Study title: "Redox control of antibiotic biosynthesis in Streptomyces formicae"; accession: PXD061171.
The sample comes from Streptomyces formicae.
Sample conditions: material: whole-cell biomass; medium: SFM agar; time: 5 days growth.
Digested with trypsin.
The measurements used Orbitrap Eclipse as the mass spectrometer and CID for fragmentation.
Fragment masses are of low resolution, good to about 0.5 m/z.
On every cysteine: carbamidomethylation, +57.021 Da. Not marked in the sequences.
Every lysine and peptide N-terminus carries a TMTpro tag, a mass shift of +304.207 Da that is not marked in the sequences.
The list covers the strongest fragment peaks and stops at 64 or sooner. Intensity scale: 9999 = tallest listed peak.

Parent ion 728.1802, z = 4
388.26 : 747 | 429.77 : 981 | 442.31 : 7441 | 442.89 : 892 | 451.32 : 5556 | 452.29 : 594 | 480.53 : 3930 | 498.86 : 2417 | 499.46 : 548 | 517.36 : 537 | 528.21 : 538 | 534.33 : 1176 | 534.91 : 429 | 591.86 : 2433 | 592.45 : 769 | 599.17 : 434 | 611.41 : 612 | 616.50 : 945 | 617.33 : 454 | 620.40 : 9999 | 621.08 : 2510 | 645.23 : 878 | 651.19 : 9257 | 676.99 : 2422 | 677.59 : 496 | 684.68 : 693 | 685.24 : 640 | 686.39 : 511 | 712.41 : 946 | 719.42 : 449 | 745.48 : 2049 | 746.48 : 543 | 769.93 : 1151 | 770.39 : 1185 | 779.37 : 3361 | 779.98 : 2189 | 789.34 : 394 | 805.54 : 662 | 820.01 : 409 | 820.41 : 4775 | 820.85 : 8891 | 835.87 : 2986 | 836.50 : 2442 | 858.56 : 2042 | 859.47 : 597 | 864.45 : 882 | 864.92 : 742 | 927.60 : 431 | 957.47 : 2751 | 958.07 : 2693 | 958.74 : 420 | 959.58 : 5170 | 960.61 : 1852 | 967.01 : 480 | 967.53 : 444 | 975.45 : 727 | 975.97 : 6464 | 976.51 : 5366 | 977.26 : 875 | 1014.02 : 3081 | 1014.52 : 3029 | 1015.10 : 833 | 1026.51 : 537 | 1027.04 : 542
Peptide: LVVELTPDEADALGDALKK
Reliability: high
Next best: none in contention
Calculated monoisotopic mass: 2908.6943 Da
Precursor mass error: -0.9 ppm
Intensity explained: 60%
Bonds covered: 16 of 18
Source protein: DUF3117 domain-containing protein (J4032_06065, A0ABY3WHQ3)
Protein positions: 34-52
Protein's organism: Streptomyces formicae
Stretches of unproven order: L1-V2, D8-E9
Peaks accounted for:
620.40 y(6)++
651.19 b(9)++ or y(13)+++
442.31 y(2)++
975.97 y(13)++
451.32 y(1)
959.58 b(6)
779.37 b(12)++
1014.02 b(17)++
835.87 b(13)++
957.47 b(16)++
591.86 y(5)++
676.99 y(7)++
498.86 y(3)++
745.48 b(4)
858.56 b(5)
960.61 b(6) isotope
534.33 y(4)++
769.93 y(9)++
712.41 y(8)++
616.50 b(3)
864.45 b(14)++
805.54 y(10)++
859.47 b(5) isotope
452.29 y(1) isotope
746.48 b(4) isotope
517.36 b(2)
1026.51 y(14)++
617.33 b(3) isotope
927.60 y(12)++